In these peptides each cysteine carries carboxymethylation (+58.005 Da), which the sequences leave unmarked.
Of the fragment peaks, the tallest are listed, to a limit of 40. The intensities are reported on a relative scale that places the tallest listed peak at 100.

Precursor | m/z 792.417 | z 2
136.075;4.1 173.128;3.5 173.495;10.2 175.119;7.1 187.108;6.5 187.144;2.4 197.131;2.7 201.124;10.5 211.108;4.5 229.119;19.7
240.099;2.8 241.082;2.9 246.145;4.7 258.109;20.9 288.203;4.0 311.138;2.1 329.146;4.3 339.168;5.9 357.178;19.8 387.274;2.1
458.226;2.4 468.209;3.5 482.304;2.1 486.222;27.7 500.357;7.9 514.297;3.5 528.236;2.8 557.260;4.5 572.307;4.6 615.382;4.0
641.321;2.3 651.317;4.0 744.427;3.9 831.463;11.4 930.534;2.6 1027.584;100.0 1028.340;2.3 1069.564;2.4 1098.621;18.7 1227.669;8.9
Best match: [Formyl]-SIQEAPVSEDLVIR
Assignment confidence: 0.75
Competing matches: S[Formyl]IQEAPVSEDLVIR, probability 0.10
The fragments leave the site open.
Fragment matches (first sequence):
mz,ion
1027.584,y9
486.222,b4
258.109,internal QE
357.178,b3
229.119,b2
1098.621,y10
831.463,y7
201.124,a2
1227.669,y11
500.357,y4
175.119,y1
187.108,internal VS
339.168,b3-H2O
557.260,b5
211.108,b2-H2O
329.146,internal QEA
615.382,y5
288.203,y2
744.427,y6
468.209,b4-H2O
514.297,y9(2+)
240.099,internal QE-H2O
528.236,internal PVSED
197.131,internal PV
930.534,y8
458.226,a4
641.321,internal PVSEDL
311.138,internal QEA-H2O
387.274,y3

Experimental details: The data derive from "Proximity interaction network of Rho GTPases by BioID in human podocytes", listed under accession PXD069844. The biological material was derived from Homo sapiens. Sample details: material: immortalized podocytes, streptavidin pulldown; treatment: BioID bait Rac1; genotype: wild type. The digest was prepared with trypsin. Instrument: Orbitrap Fusion.